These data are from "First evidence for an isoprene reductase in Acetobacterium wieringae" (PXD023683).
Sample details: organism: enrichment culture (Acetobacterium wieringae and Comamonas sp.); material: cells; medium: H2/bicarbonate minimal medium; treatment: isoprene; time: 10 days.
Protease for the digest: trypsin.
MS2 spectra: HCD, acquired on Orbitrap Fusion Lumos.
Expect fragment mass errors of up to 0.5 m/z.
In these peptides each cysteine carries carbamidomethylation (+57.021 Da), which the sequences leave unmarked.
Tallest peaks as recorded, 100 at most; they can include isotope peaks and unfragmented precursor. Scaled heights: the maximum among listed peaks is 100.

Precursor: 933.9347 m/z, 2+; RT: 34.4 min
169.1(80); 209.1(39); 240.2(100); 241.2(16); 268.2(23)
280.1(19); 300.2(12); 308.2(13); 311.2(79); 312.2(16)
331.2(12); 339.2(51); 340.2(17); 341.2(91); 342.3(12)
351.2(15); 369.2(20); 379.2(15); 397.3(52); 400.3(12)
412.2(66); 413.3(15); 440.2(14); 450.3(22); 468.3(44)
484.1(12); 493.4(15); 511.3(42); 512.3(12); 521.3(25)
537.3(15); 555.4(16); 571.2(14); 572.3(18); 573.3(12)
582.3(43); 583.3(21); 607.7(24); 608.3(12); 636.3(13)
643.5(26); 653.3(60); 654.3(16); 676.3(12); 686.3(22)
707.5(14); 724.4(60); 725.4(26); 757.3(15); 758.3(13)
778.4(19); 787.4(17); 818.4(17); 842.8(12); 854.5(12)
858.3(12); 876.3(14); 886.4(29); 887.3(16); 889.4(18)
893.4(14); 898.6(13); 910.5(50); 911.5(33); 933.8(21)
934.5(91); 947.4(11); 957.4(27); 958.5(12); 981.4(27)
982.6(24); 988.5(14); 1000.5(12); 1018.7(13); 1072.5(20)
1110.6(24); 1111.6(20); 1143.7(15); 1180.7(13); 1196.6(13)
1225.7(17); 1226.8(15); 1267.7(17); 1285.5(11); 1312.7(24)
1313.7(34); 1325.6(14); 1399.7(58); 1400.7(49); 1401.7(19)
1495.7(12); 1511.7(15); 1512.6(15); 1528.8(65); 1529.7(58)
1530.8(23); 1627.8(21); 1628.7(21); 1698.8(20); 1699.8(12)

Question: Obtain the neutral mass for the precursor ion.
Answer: 1865.855 Da, found by subtracting 1.00728 from the m/z and multiplying the difference by 2.

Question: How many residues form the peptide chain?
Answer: The peptide has 19 residues.

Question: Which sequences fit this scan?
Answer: {"APAVESSDEAWAAAVAHAN": 0.99}

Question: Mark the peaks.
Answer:
169.1: b2
240.2: b3
339.2: b4
341.2: y3
412.2: y4
413.3: y4 isotope
440.2: a5
450.3: b5-H2O
468.3: b5
511.3: y5
512.3: y5 isotope
537.3: b6-H2O
555.4: b6
582.3: y6
583.3: y6 isotope
653.3: y7
654.3: y7 isotope
724.4: y8
725.4: y8 isotope
757.3: b8
886.4: b9
887.3: b9 isotope
893.4: y9-NH3
898.6: y18++
910.5: y9
911.5: y9 isotope
957.4: b10
958.5: b10 isotope
981.4: y10
1110.6: y11
1111.6: y11 isotope
1196.6: b12-H2O
1225.7: y12
1226.8: y12 isotope
1267.7: b13-H2O
1285.5: b13
1312.7: y13
1399.7: y14
1400.7: y14 isotope
1511.7: y15-NH3
1512.6: y15-NH3 isotope
1528.8: y15
1529.7: y15 isotope
1627.8: y16
1628.7: y16 isotope
1698.8: y17
1699.8: y17 isotope

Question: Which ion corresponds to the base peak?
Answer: Ion b3 is the peak at m/z 240.2: the first 3 residues (APA), charge 1+.

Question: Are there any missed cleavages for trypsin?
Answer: Zero.

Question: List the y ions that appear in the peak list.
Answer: y3, y4, y5, y6, y7, y8, y9, y10, y11, y12, y13, y14, y15, y16, y17 and y18.